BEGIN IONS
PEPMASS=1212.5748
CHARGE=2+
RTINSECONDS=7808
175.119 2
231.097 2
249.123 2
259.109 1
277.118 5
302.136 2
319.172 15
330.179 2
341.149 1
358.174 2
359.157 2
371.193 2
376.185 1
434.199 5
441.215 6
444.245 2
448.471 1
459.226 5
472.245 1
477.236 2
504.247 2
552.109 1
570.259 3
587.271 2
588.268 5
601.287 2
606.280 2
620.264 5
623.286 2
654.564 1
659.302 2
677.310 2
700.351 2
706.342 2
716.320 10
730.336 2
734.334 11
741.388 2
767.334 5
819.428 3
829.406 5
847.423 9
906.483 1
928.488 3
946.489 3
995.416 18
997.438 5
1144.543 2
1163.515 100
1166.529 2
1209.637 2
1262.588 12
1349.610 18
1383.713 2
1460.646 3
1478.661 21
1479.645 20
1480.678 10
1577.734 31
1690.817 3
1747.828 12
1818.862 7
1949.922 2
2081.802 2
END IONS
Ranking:
1) EFVTEAGIVESVPAPMFGEDSGR [0.99]
Monoisotopic mass: 2423.1315 Da; Precursor mass error: +1.5 ppm; Explained intensity: 82%; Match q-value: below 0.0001; Taxon: Bdellovibrio bacteriovorus; Neutral mass: 2423.135 Da
Annotated peaks:
175.119	y1 +R
319.172	y3 +SG
434.199	y4 +D
620.264	y6 +GE
767.334	y7 +F
995.416	y9 +PM
1163.515	y11 +PA
1262.588	y12 +V
1349.610	y13 +S
1478.661	y14 +E
1577.734	y15 +V
1690.817	y16 +I
1747.828	y17 +G
1818.862	y18 +A
277.118	b2 +EF
376.185	b3 +V
477.236	b4 +T
606.280	b5 +E
677.310	b6 +A
734.334	b7 +G
847.423	b8 +I
946.489	b9 +V
623.286	y12-NH3²⁺
1460.646	y14-H2O
259.109	b2-H2O
358.174	b3-H2O
459.226	b4-H2O
588.268	b5-H2O
659.302	b6-H2O
716.320	b7-H2O
829.406	b8-H2O
928.488	b9-H2O
1144.543	b11-H2O
249.123	a2
706.342	a7
819.428	a8
231.097	int TE
302.136	int TEA
359.157	int TEAG
371.193	int EAGI

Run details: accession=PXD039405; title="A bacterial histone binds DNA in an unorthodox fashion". Recorded for this sample: organism: Bdellovibrio bacteriovorus; material: cells; extract: whole cell extract; method: Q Exactive, HCD, 120 min gradient. For digestion, trypsin was used. How were the ions fragmented? By HCD.